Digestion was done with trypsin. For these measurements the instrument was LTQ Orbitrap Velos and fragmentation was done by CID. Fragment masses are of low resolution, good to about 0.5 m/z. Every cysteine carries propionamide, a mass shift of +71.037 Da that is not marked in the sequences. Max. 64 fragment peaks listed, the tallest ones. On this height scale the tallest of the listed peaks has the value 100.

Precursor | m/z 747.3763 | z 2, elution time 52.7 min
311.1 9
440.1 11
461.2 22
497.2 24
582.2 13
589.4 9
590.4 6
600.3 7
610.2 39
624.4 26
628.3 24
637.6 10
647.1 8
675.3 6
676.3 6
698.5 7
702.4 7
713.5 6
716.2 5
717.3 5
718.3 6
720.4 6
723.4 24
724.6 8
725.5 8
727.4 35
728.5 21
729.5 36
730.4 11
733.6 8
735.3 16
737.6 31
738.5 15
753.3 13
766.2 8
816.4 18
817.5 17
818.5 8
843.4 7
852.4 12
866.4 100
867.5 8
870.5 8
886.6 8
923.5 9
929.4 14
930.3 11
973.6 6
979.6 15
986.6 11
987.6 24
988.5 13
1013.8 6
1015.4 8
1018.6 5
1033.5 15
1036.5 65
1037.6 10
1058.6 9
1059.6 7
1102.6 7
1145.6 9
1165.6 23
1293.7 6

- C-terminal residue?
  That is lysine (K).

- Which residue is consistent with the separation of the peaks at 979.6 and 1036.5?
  The observed gap, 56.9, agrees with the residue mass of glycine (G), 57.0.

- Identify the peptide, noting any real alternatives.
  EAGAEGIIEYSLNK (99%)

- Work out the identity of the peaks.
  b4-H2O+ at 311.1, b5-H2O+ at 440.1, y4+ at 461.2, b6-H2O+ at 497.2, a7+ at 600.3, b7-H2O+ at 610.2, y5+ at 624.4, b7+ at 628.3, b8-H2O+ at 723.4, b8-H2O+ iso1 at 724.6, y6-H2O+ at 735.3, y6+ at 753.3, b9-H2O+ at 852.4, y7+ at 866.4, y7+ iso1 at 867.5, b9+ at 870.5, y8+ at 979.6, b10-H2O+ at 1015.4, y9-H2O+ at 1018.6, b10+ at 1033.5, y9+ at 1036.5, y9+ iso1 at 1037.6, b11-H2O+ at 1102.6, y10+ at 1165.6, y12+ at 1293.7

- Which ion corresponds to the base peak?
  mz=866.4; ion=y7+; description=the last 7 residues (IEYSLNK), charge 1+

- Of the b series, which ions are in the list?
  b7, b9 and b10.

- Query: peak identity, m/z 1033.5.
  At m/z 1033.5 the ion is b10+, which denotes the first 10 residues (EAGAEGIIEY), charge 1+.

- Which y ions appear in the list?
  y4, y5, y6, y7, y8, y9, y10 and y12.